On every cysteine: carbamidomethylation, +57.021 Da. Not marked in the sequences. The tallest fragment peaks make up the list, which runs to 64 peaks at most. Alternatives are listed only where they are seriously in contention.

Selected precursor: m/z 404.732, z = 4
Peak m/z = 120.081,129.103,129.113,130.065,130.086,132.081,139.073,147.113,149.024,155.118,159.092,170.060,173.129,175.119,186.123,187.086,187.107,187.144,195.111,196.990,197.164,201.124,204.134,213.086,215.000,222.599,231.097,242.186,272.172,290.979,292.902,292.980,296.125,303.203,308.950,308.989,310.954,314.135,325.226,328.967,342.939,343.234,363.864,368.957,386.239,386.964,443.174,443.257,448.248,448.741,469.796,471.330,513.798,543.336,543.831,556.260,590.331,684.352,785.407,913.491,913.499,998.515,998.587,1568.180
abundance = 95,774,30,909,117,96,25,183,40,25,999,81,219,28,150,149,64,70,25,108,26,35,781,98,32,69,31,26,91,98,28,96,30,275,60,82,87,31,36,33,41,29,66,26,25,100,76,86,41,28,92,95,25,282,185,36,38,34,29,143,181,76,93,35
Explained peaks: imm. W (159.092), y2 (204.134), y1-H2O (129.103), y3 (303.203), y1 (147.113), b8 (913.499), y2-H2O (186.123), y1-NH3 (130.086), b4 (471.330), y2-NH3 (187.107), b8-H2O 2+ (448.248), y5 (590.331), b3-H2O (325.226), PDTEI internal (556.260), PDT internal (314.135), PDT-H2O internal (296.125), b3 (343.234), b8-NH3 2+ (448.741), b9 2+ (513.798), y4-H2O (386.239)
Assignment: KTLKPDTEIWTVGK
Estimated probability: 99%
Runners-up: -
Modifications: none; Calculated mass: 1614.8981 Da; Organism: Verticillium dahliae; Precursor neutral mass: 1614.899 Da; Order not fixed by the main ion series: K1-L3, P5-E8, W10-T11

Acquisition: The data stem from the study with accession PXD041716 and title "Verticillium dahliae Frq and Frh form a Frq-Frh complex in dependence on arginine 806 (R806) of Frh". Sample from Verticillium dahliae JR2. Protease for the digest: trypsin. The mass spectrometer used for acquisition was Q Exactive HF. Where isotope peaks gave a fragment's charge, it was converted to its singly charged m/z.